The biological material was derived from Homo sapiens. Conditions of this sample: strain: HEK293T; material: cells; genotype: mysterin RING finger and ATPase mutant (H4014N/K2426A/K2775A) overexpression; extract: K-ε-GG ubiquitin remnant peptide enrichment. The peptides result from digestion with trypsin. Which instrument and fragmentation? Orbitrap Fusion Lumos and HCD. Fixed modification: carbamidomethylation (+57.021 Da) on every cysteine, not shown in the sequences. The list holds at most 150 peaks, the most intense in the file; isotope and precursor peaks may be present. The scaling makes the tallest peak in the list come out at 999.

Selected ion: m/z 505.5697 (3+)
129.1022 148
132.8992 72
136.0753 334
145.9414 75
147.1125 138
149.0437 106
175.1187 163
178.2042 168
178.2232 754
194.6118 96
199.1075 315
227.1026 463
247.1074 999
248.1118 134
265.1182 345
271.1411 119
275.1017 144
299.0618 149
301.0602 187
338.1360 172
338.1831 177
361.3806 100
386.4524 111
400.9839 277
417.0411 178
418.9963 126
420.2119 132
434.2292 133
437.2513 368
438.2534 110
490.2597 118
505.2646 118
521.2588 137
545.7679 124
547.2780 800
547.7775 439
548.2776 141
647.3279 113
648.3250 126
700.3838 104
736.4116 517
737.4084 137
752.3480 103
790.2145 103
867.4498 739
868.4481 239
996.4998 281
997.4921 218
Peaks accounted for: y(1) +R at 175.12, y(2) +Y at 338.18, y(3) +V at 437.25, y(5) +GK[+114.0429] at 736.41, y(6) +M at 867.45, y(6)^2+ at 434.23, y(7) +E at 996.50, y(8)^2+ +P at 547.28, b(2)-H2O at 275.10, a(2) at 265.12, EP-CO internal at 199.11, EP internal at 227.10, Y immonium at 136.08, y(3) isotope at 438.25, y(8)^2+ isotope at 547.78, y(8)^2+ 2nd isotope at 548.28, y(5) isotope at 737.41, y(6) isotope at 868.45
ID: EYEPEMGK[+114.0429]VYR
Estimated confidence: very high, 99%
Modifications: a diglycine remnant of ubiquitin on K8 | Formula: C66H99N17O22S | Precursor mass error: +0.1 ppm | Explained intensity: 51% | Order not shown by the fragments: E1-E3, G7-K8